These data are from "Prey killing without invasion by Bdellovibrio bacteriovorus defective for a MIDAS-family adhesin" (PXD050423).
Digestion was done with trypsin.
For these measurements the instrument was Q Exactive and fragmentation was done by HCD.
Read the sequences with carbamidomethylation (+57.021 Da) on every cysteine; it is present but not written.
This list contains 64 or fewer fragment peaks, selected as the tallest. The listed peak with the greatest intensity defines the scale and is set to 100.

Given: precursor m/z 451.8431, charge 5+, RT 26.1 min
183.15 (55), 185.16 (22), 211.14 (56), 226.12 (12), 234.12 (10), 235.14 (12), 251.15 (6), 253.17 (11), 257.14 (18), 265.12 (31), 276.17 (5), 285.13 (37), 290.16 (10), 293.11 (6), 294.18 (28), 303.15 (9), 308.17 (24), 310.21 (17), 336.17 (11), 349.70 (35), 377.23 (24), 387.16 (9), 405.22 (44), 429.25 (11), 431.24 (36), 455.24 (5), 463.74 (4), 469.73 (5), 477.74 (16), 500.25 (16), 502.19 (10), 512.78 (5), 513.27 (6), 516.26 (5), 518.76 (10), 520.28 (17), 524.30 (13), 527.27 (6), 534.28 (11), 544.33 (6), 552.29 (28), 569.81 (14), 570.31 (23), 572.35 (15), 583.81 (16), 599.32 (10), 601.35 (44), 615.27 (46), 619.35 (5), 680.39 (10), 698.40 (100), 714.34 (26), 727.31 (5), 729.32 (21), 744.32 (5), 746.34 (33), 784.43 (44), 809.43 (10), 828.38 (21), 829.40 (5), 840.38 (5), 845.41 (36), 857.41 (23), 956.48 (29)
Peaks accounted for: 294.18 is y2 +FK | 431.24 is y3 +H | 544.33 is y4 +L | 601.35 is y5 +G | 698.40 is y6 +P | 349.70 is y6^2 | 599.32 is b5 | 714.34 is b6 +D | 828.38 is b7 +N | 956.48 is b8 +K | 527.27 is b9^2 +P | 583.81 is b10^2 +L | 552.29 is b14^3 | 276.17 is y2-18 | 809.43 is y7-18 | 405.22 is y7-18^2 | 469.73 is b8-18^2 | 518.76 is b9-17^2 | 185.16 is a2 | 308.17 is internal-GLH | 310.21 is internal-PLV | 387.16 is internal-RDD | 455.24 is internal-GLHF | 500.25 is internal-LRDD | 502.19 is internal-RDDD
Call: VLRDDDNKPLVYEPGLHFK (high, 99%)
Mods: none | Calculated mass: 2254.1746 Da | Mass error: +2.0 ppm | Share of listed intensity explained: 45% | Cleavages seen: 11 of 18 | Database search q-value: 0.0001 | Neutral mass: 2254.179 Da | Residues whose order the peaks leave open: V1-D5, V11-E13, F18-K19